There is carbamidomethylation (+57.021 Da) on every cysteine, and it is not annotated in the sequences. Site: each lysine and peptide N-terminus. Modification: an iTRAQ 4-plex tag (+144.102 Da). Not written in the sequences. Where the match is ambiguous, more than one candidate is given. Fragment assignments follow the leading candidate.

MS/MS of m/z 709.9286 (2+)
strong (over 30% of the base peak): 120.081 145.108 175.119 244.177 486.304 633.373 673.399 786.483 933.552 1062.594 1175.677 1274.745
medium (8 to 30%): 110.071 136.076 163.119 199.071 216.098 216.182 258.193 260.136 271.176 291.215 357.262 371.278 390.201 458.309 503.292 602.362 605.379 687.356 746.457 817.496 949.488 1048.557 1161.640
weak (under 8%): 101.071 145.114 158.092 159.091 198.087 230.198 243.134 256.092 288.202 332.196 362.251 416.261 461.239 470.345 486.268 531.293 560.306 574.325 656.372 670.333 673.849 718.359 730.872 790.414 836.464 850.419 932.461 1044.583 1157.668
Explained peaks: 175.12 y1, 288.20 y2, 416.26 y3, 503.29 y4, 602.36 y5, 673.40 y6, 786.48 y7, 933.55 y8, 1062.59 y9, 1175.68 y10, 244.18 b1, 357.26 b2, 486.30 b3, 633.37 b4, 746.46 b5, 817.50 b6, 158.09 y1-NH3, 271.18 y2-NH3, 486.27 y4-NH3, 656.37 y6-NH3, 1044.58 y9-H2O, 1157.67 y10-H2O, 216.18 a1, 458.31 a3, 605.38 a4, 198.09 int SQ-H2O, 216.10 int SQ, 243.13 int LE, 332.20 int FIA, 390.20 int LEF, 461.24 int EFIA, 101.07 imm Q, 120.08 imm F, 145.11 whole tag
Candidate: VLEFIAVSQLR
Match probability: 99%
Alternative assignments: none
Theoretical neutral mass: 1417.8415 Da
Precursor error: +0.8 ppm
Share of listed intensity explained: 73%
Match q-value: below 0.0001
Protein: Lon protease homolog, mitochondrial (Lonp1, Q8CGK3)
Residues: 490-500
Measured neutral mass: 1417.843 Da
Order not shown by the fragments: none

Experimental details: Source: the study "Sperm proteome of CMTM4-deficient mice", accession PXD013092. In terms of species, the sample is from Mus musculus. Digestion: trypsin. Instrument used: Q Exactive.